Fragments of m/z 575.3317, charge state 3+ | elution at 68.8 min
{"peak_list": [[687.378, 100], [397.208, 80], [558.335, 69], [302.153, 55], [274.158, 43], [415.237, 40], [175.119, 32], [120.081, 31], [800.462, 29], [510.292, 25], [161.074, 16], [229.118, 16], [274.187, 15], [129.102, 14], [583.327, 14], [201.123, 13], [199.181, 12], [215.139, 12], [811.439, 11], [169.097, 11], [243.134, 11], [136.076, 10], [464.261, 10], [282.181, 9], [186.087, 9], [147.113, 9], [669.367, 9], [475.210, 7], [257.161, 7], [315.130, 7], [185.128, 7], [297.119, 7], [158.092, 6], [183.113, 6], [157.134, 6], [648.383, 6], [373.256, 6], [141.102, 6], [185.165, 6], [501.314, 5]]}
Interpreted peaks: y6 at 687.38, int(PALD) at 397.21, y5 at 558.34, b2 at 302.15, a2 at 274.16, b3 at 415.24, y1 at 175.12, y7 at 800.46, int(PALDL) at 510.29, a1 at 161.07, int(LD) at 229.12, y2 at 274.19, b5 at 583.33, int(LD-CO) at 201.12, int(IE-CO) at 215.14, b7 at 811.44, int(PA) at 169.10, int(IE) at 243.13, int(IPA) at 282.18, int(GQ) at 186.09, y6-H2O at 669.37, y2-NH3 at 257.16, int(EGQ) at 315.13, int(AL) at 185.13, int(EGQ-H2O) at 297.12, y1-NH3 at 158.09, int(AL-CO) at 157.13, y3 at 373.26, int(PA-CO) at 141.10, y4 at 501.31
Proposed peptide: [Carbamidomethyl]-MIIPALDLIEGQVVR
Estimated confidence: more likely than not, 75%
Runners-up: none found

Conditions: In terms of species, the sample is from Aliivibrio salmonicida LFI1238. Recorded for this sample: strain: LFI1238; medium: minimal medium with 1% beta-chitin as sole carbon source; time: mid-exponential phase. Protease: trypsin. Instrument: Q Exactive; fragmentation: HCD.